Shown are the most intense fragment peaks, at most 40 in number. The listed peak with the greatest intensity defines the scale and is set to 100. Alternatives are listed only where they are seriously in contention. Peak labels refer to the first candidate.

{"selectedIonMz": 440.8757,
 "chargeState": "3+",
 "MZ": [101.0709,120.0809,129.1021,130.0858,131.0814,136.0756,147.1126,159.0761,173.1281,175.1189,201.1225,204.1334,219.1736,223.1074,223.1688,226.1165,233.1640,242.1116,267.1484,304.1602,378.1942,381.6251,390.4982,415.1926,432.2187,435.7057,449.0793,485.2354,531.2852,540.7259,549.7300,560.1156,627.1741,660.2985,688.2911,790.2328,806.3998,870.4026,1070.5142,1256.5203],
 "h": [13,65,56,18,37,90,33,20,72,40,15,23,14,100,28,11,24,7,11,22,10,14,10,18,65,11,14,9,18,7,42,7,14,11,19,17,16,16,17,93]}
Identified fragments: 147.1126 -> y1 +K; 204.1334 -> y2 +G; 378.1942 -> y6^2; 870.4026 -> y7 +D; 435.7057 -> y7^2; 485.2354 -> y8^2 +V; 1070.5142 -> y9 +T; 129.1021 -> y1-18; 130.0858 -> y1-17; 806.3998 -> y7-64; 223.1074 -> a2; 120.0809 -> immonium F; 136.0756 -> immonium Y
Candidates, best first:
1) SYTVDKEFM[Oxidation]GK, 0.99
Mods: oxidation on M9
Molecular formula: C58H89N13O20S
Intensity explained: 41%
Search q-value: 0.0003

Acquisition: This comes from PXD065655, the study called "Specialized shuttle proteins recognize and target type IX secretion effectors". Species of origin: Flavobacterium johnsoniae. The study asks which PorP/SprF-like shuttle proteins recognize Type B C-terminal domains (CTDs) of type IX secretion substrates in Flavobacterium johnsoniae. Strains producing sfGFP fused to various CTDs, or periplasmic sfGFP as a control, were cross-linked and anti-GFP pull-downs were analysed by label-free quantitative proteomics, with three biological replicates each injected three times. The sample: strain: CJ1827 (streptomycin-resistant derivative of ATCC 17061); material: cell lysate; medium: Casitone Yeast Extract (CYE); extract: anti-GFP co-immunoprecipitation after DSSO cross-linking. Protein digestion was performed with trypsin. For these measurements the instrument was Q Exactive Plus. Multiply charged fragments may be listed at their singly charged m/z, since the data were charge-deconvoluted.